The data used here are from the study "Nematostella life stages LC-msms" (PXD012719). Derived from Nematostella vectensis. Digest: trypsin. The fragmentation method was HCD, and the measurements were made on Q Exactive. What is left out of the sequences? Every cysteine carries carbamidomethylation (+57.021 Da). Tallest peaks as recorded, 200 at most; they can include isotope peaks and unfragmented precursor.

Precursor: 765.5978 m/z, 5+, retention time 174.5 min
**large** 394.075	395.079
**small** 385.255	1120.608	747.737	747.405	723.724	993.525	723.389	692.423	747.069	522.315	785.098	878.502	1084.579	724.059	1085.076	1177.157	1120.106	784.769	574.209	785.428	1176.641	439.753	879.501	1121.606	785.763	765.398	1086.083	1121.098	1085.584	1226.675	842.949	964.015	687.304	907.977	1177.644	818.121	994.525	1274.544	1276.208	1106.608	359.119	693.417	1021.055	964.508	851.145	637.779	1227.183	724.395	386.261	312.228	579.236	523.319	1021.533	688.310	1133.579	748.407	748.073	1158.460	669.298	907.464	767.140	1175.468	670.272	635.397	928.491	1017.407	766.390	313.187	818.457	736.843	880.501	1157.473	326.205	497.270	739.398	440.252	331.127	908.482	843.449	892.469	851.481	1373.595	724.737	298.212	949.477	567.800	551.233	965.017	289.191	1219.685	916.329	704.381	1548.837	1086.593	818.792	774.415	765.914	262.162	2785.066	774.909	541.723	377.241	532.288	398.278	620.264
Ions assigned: 385.255 [y3 +PIR], 522.315 [y4 +H], 635.397 [y5 +I], 692.423 [y6 +G], 878.502 [y7 +W], 439.753 [y7 2+], 993.525 [y8 +D], 497.270 [y8 2+], 1106.608 [y9 +L], 1219.685 [y10 +L], 774.415 [y13 2+ +AEQ], 842.949 [y14 2+ +H], 907.464 [y15 2+ +E], 964.015 [y16 2+ +L], 704.381 [y18 3+ +AL], 1084.579 [y19 2+ +G], 723.389 [y19 3+], 1120.106 [y20 2+ +A], 747.069 [y20 3+], 1176.641 [y21 2+ +L], 784.769 [y21 3+], 331.127 [b3 +SQD], 574.209 [b5 +NE], 687.304 [b6 +I], 1017.407 [b10], 1175.468 [b12 +TG], 1274.544 [b13 +V], 1373.595 [b14 +V], 670.272 [b6-NH3], 1157.473 [b12-H2O], 1158.460 [b12-NH3], 298.212 [int(VVV)], 312.228 [int(VVL)], 313.187 [int(LAGA)], 359.119 [int(DNE)], 386.261 [y3 13C], 440.252 [y7 2+ 13C], 523.319 [y4 13C], 688.310 [b6 13C], 723.724 [y19 3+ 13C], 724.059 [y19 3+ 13C2], 724.395 [y19 3+ 13C3], 747.405 [y20 3+ 13C], 747.737 [y20 3+ 13C2], 748.073 [y20 3+ 13C3], 785.098 [y21 3+ 13C], 785.428 [y21 3+ 13C2], 785.763 [y21 3+ 13C3], 843.449 [y14 2+ 13C], 879.501 [y7 13C], 880.501 [y7 13C2], 994.525 [y8 13C], 1085.076 [y19 2+ 13C], 1085.584 [y19 2+ 13C2], 1086.083 [y19 2+ 13C3], 1120.608 [y20 2+ 13C]
Likeliest peptide: SQDNEIGDGTTGVVVLAGALLEHAEQLLDWGIHPIR [firm]
Formula: C168H267N47O55 | Precursor mass error: -0.4 ppm | Share of listed intensity explained: 52% | Cleavages seen: 23 of 35 | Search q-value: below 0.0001 | Order not shown by the fragments: S1-D3, N4-E5, G7-T10, T11-G12, A19-L20, A24-Q26, P34-R36